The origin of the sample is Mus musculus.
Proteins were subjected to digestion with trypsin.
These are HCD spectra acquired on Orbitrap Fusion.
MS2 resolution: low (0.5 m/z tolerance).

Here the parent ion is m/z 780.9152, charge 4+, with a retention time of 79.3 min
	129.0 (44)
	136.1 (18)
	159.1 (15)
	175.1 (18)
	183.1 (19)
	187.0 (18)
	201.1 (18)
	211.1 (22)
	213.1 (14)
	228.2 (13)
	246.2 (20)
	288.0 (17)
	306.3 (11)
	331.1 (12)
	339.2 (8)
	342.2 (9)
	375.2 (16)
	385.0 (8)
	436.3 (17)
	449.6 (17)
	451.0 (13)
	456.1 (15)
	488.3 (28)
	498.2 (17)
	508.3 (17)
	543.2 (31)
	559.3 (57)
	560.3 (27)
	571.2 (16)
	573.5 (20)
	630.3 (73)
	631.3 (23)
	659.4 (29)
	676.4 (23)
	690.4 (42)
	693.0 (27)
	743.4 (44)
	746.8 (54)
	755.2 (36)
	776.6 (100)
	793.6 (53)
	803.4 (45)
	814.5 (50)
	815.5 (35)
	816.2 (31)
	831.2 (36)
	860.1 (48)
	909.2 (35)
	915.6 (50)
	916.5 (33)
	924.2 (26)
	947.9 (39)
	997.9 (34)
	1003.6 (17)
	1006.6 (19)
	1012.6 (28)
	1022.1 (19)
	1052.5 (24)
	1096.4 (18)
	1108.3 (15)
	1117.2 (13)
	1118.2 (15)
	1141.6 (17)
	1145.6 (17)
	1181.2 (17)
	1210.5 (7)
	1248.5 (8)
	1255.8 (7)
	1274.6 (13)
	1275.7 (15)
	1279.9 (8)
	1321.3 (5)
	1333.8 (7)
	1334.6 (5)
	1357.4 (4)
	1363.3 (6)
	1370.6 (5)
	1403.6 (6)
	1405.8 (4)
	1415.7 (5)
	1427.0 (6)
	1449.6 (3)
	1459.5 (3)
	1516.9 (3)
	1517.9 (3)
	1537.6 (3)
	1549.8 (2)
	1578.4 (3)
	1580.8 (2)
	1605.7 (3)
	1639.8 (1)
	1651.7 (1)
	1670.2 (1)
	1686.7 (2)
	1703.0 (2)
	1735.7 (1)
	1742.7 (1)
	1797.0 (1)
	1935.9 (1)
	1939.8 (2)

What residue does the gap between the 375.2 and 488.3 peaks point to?
The residue matching the gap of 113.1 is leucine or isoleucine (L/I), residue mass 113.1.

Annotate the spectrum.
175.1 (y1 +R) | 246.2 (y2 +A) | 375.2 (y3 +E) | 488.3 (y4 +L) | 559.3 (y5 +A) | 630.3 (y6 +A) | 743.4 (y7 +L) | 814.5 (y8 +A) | 915.6 (y9 +T) | 1145.6 (y11 +TE) | 573.5 (y11^2+) | 1274.6 (y12 +E) | 1403.6 (y25^2+) | 159.1 (b2 +AS) | 543.2 (b5 +RLD) | 449.6 (b8^2+ +FHA) | 1141.6 (b10 +QD) | 571.2 (b10^2+) | 746.8 (b13^2+ +THL) | 1605.7 (b14 +I) | 803.4 (b14^2+) | 860.1 (b15^2+ +L) | 924.2 (b16^2+ +K) | 659.4 (b17^3+ +E) | 793.6 (b21^3+) | 831.2 (b22^3+ +L) | 228.2 (y2-H2O) | 690.4 (b6 or b12^2+) | 776.6 (precursor-H2O^4+) | 560.3 (y5 isotope) | 631.3 (y6 isotope) | 916.5 (y9 isotope)

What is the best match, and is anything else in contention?
ASRLDFHAQDTHLILKETETALAALEAR (confidence 0.99)